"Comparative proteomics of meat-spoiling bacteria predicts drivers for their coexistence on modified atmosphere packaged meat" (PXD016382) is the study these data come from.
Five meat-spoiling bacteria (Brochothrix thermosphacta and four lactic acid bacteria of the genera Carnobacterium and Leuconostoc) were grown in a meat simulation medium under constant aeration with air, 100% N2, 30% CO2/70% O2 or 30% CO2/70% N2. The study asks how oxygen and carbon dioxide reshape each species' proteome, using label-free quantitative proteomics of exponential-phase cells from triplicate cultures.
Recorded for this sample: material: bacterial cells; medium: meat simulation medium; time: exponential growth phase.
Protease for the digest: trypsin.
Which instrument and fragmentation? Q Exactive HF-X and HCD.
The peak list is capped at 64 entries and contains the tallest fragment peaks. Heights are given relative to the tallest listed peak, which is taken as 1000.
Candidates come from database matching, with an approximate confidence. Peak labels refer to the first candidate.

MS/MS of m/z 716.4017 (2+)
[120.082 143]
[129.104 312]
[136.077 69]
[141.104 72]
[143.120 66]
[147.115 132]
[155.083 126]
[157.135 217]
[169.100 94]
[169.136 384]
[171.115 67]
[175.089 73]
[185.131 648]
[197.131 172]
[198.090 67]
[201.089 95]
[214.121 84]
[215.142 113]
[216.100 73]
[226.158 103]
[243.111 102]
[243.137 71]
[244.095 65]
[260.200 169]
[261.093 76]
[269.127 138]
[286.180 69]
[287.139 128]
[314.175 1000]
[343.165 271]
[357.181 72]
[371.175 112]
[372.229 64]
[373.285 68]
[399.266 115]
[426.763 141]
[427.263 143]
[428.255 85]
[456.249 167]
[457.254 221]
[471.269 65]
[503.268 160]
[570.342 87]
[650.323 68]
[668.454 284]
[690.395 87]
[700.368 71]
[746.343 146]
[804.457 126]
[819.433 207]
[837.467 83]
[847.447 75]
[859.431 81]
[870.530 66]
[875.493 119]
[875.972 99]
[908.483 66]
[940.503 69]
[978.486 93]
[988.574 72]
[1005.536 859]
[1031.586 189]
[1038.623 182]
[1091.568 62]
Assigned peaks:
m/z 147.115: y_1 +K
m/z 260.200: y_2 +I
m/z 908.483: y_8
m/z 1005.536: y_9 +P
m/z 503.268: y_9++
m/z 185.131: b_2 +IA
m/z 314.175: b_3 +E
m/z 427.263: b_4 +I
m/z 129.104: y_1-H2O
m/z 157.135: a_2
m/z 286.180: a_3
m/z 399.266: a_4
m/z 120.082: immonium F
Likeliest peptide: IAEIPTAEFAEIK (99%)
Elemental formula: C66H106N14O21; Calculated monoisotopic mass: 1430.7657 Da; Explained intensity: 41%